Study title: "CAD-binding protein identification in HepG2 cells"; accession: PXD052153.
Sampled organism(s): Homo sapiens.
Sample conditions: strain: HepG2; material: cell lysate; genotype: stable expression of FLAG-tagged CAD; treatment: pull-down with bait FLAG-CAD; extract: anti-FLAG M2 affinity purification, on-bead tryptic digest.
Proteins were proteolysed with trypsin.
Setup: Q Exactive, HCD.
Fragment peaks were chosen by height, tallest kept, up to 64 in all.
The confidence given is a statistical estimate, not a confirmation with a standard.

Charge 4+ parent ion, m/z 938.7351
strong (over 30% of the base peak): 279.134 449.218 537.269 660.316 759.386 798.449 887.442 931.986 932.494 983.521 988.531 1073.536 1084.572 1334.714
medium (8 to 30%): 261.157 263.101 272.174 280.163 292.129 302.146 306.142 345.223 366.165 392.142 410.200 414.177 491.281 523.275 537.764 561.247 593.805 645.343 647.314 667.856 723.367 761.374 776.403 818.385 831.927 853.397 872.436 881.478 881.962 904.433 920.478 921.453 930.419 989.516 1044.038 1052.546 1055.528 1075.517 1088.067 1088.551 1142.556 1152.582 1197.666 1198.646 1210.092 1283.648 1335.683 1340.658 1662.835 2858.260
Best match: (+57.02)-C(+57.02)PVFVVQWLFDEAQLTVDNVHLTGQPVQEGLR
Probability correct: 0.45
Neutral mass: 3750.911 Da
Matched peaks: 345.22 is y3 | 798.45 is y7 | 983.52 is y9 | 1084.57 is y10 | 1197.67 is y11 | 1334.71 is y12 | 667.86 is y12²⁺ | 1662.84 is y15 | 831.93 is y15²⁺ | 881.48 is y16²⁺ | 931.99 is y17²⁺ | 988.53 is y18²⁺ | 1052.55 is y19²⁺ | 1088.07 is y20²⁺ | 1152.58 is y21²⁺ | 1210.09 is y22²⁺ | 1283.65 is y23²⁺ | 414.18 is b3 | 561.25 is b4 | 660.32 is b5 | 759.39 is b6 | 887.44 is b7 | 1073.54 is b8 | 1044.04 is y19-NH3²⁺ | 1055.53 is b8-H2O | 261.16 is internal LF | 263.10 is internal FD | 392.14 is internal FDE | 932.49 is y17²⁺ 13C